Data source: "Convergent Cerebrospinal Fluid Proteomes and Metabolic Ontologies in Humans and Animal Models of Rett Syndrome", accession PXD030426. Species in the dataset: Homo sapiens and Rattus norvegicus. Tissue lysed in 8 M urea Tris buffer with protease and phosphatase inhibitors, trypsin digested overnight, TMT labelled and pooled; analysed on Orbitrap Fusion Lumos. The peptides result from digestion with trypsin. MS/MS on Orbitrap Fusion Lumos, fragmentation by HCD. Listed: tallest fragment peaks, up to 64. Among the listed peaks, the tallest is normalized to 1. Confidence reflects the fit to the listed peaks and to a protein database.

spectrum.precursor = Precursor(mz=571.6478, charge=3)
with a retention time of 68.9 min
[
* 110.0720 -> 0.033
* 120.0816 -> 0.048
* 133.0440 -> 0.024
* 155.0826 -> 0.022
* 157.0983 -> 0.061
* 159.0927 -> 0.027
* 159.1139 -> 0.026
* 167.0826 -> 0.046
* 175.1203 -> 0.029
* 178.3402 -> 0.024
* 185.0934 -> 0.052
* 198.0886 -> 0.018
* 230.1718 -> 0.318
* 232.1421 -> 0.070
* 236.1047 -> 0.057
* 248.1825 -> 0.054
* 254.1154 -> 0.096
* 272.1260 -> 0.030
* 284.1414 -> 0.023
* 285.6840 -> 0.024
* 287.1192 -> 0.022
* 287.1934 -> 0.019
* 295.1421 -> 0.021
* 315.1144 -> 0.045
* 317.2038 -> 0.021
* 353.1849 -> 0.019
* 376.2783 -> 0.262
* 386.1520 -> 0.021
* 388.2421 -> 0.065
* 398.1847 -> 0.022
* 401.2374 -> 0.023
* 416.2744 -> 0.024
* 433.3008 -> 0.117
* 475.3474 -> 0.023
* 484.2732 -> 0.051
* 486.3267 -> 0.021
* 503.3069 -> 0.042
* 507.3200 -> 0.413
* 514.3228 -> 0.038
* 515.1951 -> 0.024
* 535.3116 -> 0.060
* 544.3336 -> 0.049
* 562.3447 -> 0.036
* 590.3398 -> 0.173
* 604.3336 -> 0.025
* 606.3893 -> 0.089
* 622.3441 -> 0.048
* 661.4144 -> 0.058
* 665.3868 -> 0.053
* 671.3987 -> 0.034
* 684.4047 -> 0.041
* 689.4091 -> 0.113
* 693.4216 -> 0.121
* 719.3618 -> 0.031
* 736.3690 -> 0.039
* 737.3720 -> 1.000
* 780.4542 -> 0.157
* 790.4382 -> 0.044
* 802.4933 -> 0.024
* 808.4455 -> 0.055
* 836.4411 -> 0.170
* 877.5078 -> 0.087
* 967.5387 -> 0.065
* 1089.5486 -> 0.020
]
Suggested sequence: [+229.1629]-GTFSDVPSSVMK[+229.1629] (almost certain)
Theoretical neutral mass: 1711.9221 Da
Precursor mass error: -0.3 ppm
Share of listed intensity explained: 66%
Bonds covered: 11 of 11
Precursor neutral mass: 1711.922 Da
Identified fragments: 120.0816: Imm-F | 157.0983: PS-CO internal | 167.0826: PS-H2O internal | 185.0934: PS internal | 230.1718: whole tag | 254.1154: PSS-H2O internal | 272.1260: PSS internal | 287.1934: b1 | 376.2783: y1 | 388.2421: b2 | 507.3200: y2 | 535.3116: b3 | 604.3336: b4-H2O | 606.3893: y3 | 622.3441: b4 | 693.4216: y4 | 719.3618: b5-H2O | 737.3720: b5 | 780.4542: y5 | 808.4455: a6 | 836.4411: b6 | 877.5078: y6 | 1089.5486: b9-H2O